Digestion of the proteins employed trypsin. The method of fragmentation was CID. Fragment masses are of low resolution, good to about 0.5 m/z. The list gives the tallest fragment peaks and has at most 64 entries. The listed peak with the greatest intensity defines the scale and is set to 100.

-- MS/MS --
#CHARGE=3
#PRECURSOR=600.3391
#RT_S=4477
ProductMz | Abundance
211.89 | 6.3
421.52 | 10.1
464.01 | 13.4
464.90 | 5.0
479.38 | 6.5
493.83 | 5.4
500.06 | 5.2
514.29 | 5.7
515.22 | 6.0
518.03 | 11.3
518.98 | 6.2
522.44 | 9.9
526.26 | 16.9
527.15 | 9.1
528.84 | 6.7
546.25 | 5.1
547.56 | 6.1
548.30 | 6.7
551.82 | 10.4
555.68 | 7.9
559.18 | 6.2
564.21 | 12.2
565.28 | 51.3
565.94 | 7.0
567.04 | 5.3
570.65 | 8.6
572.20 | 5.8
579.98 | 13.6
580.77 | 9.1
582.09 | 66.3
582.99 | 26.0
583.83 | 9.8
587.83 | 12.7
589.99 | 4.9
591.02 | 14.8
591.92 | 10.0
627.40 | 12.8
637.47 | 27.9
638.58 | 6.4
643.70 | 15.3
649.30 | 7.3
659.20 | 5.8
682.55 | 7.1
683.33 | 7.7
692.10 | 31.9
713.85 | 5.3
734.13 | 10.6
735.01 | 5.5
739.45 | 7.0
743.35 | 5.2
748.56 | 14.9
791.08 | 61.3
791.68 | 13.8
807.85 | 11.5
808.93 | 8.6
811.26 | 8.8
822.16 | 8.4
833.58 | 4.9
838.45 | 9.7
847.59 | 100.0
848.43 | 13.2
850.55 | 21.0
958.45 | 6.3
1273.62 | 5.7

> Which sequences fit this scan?
ALESLTGAVFQRPPLIS
Reliability: 99%

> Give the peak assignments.
526.26 = y5, 682.55 = y6, 479.38 = y8++, 528.84 = y9++, 564.21 = y10++, 643.70 = y12++, 807.85 = y15++, 514.29 = b5, 1273.62 = b12, 637.47 = b12++, 791.08 = b15++, 847.59 = b16++, 838.45 = b16-H2O++

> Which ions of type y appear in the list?
y5, y6, y8, y9, y10, y12 and y15.